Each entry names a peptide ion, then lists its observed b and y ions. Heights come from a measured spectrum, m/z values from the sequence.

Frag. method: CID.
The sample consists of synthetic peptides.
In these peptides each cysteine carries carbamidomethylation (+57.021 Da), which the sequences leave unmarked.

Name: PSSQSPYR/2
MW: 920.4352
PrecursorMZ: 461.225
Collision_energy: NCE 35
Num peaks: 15
175.119 40 y1+
185.092 35 b2+
272.124 33 b3+
338.182 12 y2+
369.182 15 y6++
400.183 41 b4+
412.698 68 y7++
435.235 77 y3+
487.215 21 b5+
522.267 68 y4+
584.267 12 b6+
650.326 28 y5+
737.358 100 y6+
747.331 28 b7+
824.390 57 y7+

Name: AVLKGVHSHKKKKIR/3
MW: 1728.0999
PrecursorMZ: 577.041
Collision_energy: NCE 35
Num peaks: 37
171.113 2 b2+
175.119 9 y1+
235.160 4 b5++
284.197 4 b3+
288.203 3 y2+
336.748 4 y5++
353.224 2 b7++
400.795 10 y6++
412.292 5 b4+
416.298 22 y3+
465.269 8 b9++
469.313 14 b5+
469.325 14 y7++
512.841 43 y8++
529.317 24 b10++
544.393 64 y4+
568.382 55 b6+
581.370 7 y9++
593.364 8 b11++
630.904 15 y10++
657.412 5 b12++
659.415 100 y11++
672.488 23 y5+
705.441 14 b7+
721.459 11 b13++
723.462 43 y12++
778.001 16 b14++
780.004 86 y13++
792.473 7 b8+
800.583 15 y6+
829.539 1 y14++
929.532 3 b9+
937.642 2 y7+
1024.674 3 y8+
1057.626 1 b10+
1161.733 1 y9+
1317.823 1 y11+

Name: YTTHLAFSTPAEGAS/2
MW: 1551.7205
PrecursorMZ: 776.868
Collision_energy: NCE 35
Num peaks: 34
234.108 1 y3+
265.118 1 b2+
363.151 3 y4+
366.166 1 b3+
417.711 1 b7++
434.188 1 y5+
461.227 1 b8++
503.225 1 b4+
531.241 76 y6+
560.277 1 b10++
595.796 1 b11++
616.309 6 b5+
632.289 8 y7+
644.812 2 y13++
660.317 7 b12++
687.346 20 b6+
688.828 11 b13++
695.336 1 y14++
719.321 10 y8+
724.346 40 b14++
834.414 18 b7+
866.389 20 y9+
921.446 8 b8+
937.426 5 y10+
1022.494 100 b9+
1050.510 1 y11+
1119.547 1 b10+
1187.569 1 y12+
1190.584 11 b11+
1288.617 1 y13+
1319.627 11 b12+
1376.648 2 b13+
1389.664 1 y14+
1447.685 1 b14+

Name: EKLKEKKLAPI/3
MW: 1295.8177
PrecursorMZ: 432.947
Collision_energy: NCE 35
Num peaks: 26
132.102 7 y1+
186.118 1 b3++
229.155 100 y2+
250.166 1 b4++
258.145 1 b2+
271.189 1 y5++
300.192 6 y3+
335.237 27 y6++
371.229 4 b3+
378.734 3 b6++
399.758 13 y7++
413.276 5 y4+
463.805 32 y8++
499.324 5 b4+
520.347 82 y9++
534.842 40 b9++
541.371 12 y5+
583.369 63 b10++
584.395 26 y10++
628.366 1 b5+
669.466 8 y6+
756.461 1 b6+
798.508 2 y7+
926.603 1 y8+
1039.687 1 y9+
1068.678 1 b9+

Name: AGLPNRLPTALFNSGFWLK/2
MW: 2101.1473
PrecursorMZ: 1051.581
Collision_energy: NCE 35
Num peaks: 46
339.203 2 b4+
446.276 35 y3+
453.246 4 b5+
496.288 4 b10++
552.830 8 b11++
556.300 2 y9++
593.345 17 y4+
609.347 54 b6+
626.364 9 b12++
642.343 4 y11++
650.366 27 y5+
683.385 8 b13++
722.431 83 b7+
726.902 9 b14++
737.398 38 y6+
747.411 8 y13++
755.412 16 b15++
819.484 15 b8+
825.462 16 y14++
828.946 25 b16++
851.441 49 y7+
882.483 5 y15++
920.531 40 b9+
921.986 54 b17++
931.010 73 y16++
978.528 96 b18++
987.552 57 y17++
991.568 48 b10+
998.509 70 y8+
1104.652 100 b11+
1111.594 33 y9+
1182.631 20 y10+
1251.721 94 b12+
1283.678 6 y11+
1365.764 59 b13+
1380.731 95 y12+
1452.796 31 b14+
1493.815 26 y13+
1509.817 26 b15+
1649.916 5 y14+
1656.886 79 b16+
1763.959 1 y15+
1842.965 32 b17+
1861.012 3 y16+
1956.049 17 b18+
1974.096 4 y17+